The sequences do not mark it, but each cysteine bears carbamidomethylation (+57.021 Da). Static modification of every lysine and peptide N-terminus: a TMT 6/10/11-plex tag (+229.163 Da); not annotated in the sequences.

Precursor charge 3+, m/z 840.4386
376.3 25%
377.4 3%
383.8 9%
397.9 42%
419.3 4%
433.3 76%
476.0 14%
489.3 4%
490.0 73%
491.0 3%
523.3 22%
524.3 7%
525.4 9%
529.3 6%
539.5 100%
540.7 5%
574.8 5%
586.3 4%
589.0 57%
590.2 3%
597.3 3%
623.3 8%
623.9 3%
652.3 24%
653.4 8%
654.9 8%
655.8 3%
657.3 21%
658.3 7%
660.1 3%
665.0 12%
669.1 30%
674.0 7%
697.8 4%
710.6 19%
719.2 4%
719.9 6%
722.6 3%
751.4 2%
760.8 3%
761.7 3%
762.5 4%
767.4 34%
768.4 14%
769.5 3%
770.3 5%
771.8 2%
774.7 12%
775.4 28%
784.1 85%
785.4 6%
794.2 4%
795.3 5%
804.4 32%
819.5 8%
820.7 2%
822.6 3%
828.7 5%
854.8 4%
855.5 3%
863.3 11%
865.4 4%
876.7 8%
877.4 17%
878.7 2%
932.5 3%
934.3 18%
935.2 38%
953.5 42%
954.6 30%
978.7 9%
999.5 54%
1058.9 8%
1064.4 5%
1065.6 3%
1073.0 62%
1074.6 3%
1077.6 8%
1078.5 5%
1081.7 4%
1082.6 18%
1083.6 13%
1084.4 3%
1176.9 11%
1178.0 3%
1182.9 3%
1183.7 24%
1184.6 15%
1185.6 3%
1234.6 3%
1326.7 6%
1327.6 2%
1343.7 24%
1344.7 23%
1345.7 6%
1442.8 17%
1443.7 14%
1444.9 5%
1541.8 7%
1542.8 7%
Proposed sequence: AVEGAHAIVVCTEWDEFK
How sure: very strong, 99%
Chemical formula: C108[13C]8H177N25[15N]2O33S
Precursor error: +0.3 ppm
Intensity explained: 67%
Protein's organism: Paratrimastix pyriformis
Residues whose order the peaks leave open: A1-E3
Fragment assignments: 376.3 [y1 +K]; 523.3 [y2 +F]; 652.3 [y3 +E]; 767.4 [y4 +D]; 953.5 [y5 +W]; 1082.6 [y6 +E]; 1183.7 [y7 +T]; 1343.7 [y8 +C]; 1442.8 [y9 +V]; 1541.8 [y10 +V]; 863.3 [y12 2+ +AI]; 529.3 [b3 +AVE]; 586.3 [b4 +G]; 657.3 [b5 +A]; 397.9 [b6 2+ +H]; 865.4 [b7 +A]; 433.3 [b7 2+]; 978.7 [b8 +I]; 490.0 [b8 2+]; 1077.6 [b9 +V]; 539.5 [b9 2+]; 1176.9 [b10 +V]; 589.0 [b10 2+]; 669.1 [b11 2+ +C]; 784.1 [b13 2+ +TE]; 877.4 [b14 2+ +W]; 934.3 [b15 2+ +D]; 710.6 [b12-H2O 2+]; 377.4 [y1 isotope]; 524.3 [y2 isotope]; 653.4 [y3 isotope]; 658.3 [b5 isotope]; 768.4 [y4 isotope]; 954.6 [y5 isotope]; 1078.5 [b9 isotope]; 1083.6 [y6 isotope]; 1178.0 [b10 isotope]; 1184.6 [y7 isotope]; 1344.7 [y8 isotope]; 1443.7 [y9 isotope]; 1542.8 [y10 isotope]

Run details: Taxonomy: Paratrimastix pyriformis. Sample details: material: cells; tmt channels: differential centrifugation subcellular fractions (LOPIT). Protease used: trypsin. The fragmentation method was CID, and the measurements were made on Orbitrap Fusion. Fragment tolerance: 0.5 m/z.